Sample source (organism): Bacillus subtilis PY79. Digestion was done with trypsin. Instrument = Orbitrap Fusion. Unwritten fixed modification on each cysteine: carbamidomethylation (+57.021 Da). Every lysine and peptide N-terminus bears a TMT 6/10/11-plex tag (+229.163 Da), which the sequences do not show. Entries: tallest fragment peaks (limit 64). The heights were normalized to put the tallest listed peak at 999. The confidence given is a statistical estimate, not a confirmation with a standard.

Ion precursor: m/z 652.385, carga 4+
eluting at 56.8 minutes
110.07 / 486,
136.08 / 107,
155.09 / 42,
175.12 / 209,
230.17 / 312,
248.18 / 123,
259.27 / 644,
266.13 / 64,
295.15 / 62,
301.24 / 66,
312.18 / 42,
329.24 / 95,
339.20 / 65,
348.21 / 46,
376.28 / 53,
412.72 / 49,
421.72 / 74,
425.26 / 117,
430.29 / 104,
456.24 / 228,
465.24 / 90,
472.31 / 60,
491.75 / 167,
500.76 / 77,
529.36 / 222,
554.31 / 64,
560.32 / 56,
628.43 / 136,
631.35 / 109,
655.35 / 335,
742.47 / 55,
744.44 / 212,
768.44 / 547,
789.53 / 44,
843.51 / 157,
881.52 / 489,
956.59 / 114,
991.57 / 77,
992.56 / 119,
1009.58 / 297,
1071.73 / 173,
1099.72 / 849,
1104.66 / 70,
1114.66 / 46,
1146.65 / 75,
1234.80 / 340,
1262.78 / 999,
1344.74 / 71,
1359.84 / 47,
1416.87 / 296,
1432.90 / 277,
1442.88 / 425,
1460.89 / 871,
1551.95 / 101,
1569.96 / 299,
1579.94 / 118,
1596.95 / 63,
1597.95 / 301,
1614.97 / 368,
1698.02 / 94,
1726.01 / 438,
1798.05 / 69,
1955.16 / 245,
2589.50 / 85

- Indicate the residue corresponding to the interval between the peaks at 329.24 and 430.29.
  Between the peaks lies a gap of 101.05, matching threonine (T), for which the residue mass is 101.05.

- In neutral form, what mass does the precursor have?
  By the relation M = (m/z − 1.00728) × 4, M is 2605.511 Da.

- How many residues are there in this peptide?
  18 amino acid residues.

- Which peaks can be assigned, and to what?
  110.07 -> imm H; 136.08 -> imm Y; 175.12 -> y1; 230.17 -> intact tag; 266.13 -> int(HQ); 295.15 -> y2-NH3; 301.24 -> a1; 312.18 -> y2; 329.24 -> b1; 425.26 -> y3; 430.29 -> b2; 472.31 -> int(NK); 529.36 -> b3; 554.31 -> y4; 628.43 -> b4; 655.35 -> y5; 742.47 -> b5; 768.44 -> y6; 881.52 -> y7; 991.57 -> y8-H2O; 992.56 -> y8-NH3; 1009.58 -> y8; 1071.73 -> a6; 1099.72 -> b6; 1146.65 -> y9; 1234.80 -> a7; 1262.78 -> b7; 1344.74 -> y11; 1359.84 -> b8; 1432.90 -> a9; 1442.88 -> b9-H2O; 1460.89 -> b9; 1569.96 -> a10; 1579.94 -> b10-H2O; 1597.95 -> b10; 1698.02 -> a11; 1726.01 -> b11

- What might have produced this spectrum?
  VTVVNKYPTHQIITELHR (very strong)
Further peaks fit a co-eluting peptide: LHGGTM[+15.9949]SALVIASQAVR (3+, m/z 652.70): 560.32 -> y5; 631.35 -> y6; 744.44 -> y7; 843.51 -> y8; 956.59 -> y9; 1114.66 -> y11